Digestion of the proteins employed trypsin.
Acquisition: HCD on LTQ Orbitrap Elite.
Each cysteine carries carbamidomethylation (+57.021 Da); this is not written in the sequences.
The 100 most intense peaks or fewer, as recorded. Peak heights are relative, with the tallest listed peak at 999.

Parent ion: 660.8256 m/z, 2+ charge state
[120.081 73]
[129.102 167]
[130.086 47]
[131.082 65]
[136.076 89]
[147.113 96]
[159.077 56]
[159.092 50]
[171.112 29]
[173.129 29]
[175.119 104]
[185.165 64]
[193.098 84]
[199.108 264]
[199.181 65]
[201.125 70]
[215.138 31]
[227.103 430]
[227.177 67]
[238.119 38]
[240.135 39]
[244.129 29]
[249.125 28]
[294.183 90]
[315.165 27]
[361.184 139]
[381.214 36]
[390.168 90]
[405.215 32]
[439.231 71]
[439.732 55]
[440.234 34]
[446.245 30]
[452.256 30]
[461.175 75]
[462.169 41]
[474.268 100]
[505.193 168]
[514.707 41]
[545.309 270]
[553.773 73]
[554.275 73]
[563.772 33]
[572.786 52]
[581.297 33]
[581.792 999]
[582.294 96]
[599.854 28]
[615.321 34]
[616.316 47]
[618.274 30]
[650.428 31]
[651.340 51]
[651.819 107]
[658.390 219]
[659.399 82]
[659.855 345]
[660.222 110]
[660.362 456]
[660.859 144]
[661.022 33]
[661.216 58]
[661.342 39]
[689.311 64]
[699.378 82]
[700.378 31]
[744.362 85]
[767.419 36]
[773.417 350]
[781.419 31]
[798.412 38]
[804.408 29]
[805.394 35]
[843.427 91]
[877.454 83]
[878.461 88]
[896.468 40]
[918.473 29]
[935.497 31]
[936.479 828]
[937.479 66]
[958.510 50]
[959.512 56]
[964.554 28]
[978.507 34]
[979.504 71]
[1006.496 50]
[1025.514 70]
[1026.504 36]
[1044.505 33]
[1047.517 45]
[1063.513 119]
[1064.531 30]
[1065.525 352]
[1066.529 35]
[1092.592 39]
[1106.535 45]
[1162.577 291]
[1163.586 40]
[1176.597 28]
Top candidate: GTPEYN[+0.9840]IALGER
Estimated probability: 99%
Also possible: none close
PTMs: deamidation on N6
Formula: C57H89N15O21
Monoisotopic mass: 1319.6357 Da
Precursor error: +0.7 ppm
Bond coverage: 9 of 11
Order not fixed by the main ion series: G1-T2, G10-E11
Assignments: 581.792: y10^2, 936.479: y8, 227.103: int(PE), 1065.525: y9, 773.417: y7, 1162.577: y10, 545.309: y5, 199.108: int(TP), 658.390: y6, 505.193: int(PEYN[+0.9840]), 361.184: y3, 651.819: precursor-H2O^2, 175.119: y1, 474.268: y4, 582.294: y10^2 M+1, 390.168: int(PEY), 136.076: immonium Y, 659.399: y6 M+1, 937.479: y8 M+1, 131.082: a2, 159.077: b2, 572.786: y10-H2O^2, 1047.517: y9-H2O, 1163.586: y10 M+1, 238.119: b3-H2O, 1066.529: y9 M+1, 618.274: int(PEYN[+0.9840]I), 918.473: y8-H2O, 171.112: int(LG)